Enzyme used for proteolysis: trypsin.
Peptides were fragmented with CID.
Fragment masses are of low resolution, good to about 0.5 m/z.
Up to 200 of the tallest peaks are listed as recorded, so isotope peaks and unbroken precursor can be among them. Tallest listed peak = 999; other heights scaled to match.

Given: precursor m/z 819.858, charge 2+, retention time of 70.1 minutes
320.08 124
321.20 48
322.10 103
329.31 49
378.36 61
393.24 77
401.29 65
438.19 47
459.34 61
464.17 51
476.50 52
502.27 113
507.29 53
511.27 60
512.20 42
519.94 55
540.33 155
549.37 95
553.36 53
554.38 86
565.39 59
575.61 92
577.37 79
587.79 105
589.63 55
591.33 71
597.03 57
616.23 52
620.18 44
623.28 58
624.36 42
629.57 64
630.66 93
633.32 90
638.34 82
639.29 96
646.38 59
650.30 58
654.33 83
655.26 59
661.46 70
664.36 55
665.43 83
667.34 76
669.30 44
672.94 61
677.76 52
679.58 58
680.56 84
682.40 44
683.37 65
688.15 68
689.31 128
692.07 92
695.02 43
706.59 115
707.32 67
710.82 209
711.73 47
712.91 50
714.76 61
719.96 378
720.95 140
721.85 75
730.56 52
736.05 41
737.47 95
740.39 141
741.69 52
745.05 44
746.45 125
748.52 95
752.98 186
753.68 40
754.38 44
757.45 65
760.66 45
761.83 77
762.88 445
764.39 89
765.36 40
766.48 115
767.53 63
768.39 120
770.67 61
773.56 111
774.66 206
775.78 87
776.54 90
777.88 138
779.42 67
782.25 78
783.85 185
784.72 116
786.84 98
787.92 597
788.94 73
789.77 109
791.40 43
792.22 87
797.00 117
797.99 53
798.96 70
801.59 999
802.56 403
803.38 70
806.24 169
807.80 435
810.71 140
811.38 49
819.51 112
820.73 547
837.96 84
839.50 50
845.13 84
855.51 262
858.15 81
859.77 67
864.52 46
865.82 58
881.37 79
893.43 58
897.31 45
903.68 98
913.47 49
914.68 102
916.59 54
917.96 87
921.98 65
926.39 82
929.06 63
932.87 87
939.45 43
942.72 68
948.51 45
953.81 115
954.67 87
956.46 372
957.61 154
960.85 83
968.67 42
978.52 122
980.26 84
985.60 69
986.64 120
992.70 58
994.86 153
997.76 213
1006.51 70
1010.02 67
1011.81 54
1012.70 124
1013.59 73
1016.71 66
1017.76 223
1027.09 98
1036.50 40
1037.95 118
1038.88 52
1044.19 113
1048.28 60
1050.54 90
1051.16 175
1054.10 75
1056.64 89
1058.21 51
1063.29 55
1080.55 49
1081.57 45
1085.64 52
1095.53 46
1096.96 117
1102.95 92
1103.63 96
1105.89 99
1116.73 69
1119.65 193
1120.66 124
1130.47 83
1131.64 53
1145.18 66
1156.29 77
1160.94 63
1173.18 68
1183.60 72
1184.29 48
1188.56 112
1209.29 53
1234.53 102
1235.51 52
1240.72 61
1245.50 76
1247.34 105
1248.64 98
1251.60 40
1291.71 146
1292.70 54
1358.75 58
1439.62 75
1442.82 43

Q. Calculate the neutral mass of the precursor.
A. Using (m/z − 1.00728) × 2, the mass is 1637.701 Da.

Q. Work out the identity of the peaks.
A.
y2	322.10
y3	393.24
y4	540.33
y6	740.39
y7	855.51
y8	956.46
y9	1119.65
y10	1234.53
y11	1291.71
y12^2	719.96
b6	683.37
y8-NH3	939.45
b5-H2O	502.27
b8-H2O	881.37
y8 isotope	957.61
y9 isotope	1120.66
y10 isotope	1235.51
y11 isotope	1292.70

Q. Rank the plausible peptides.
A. EAFGDYTDSLFAM[+15.9949]R
How sure: 99%

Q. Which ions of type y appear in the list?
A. y2, y3, y4, y6, y7, y8, y9, y10, y11 and y12.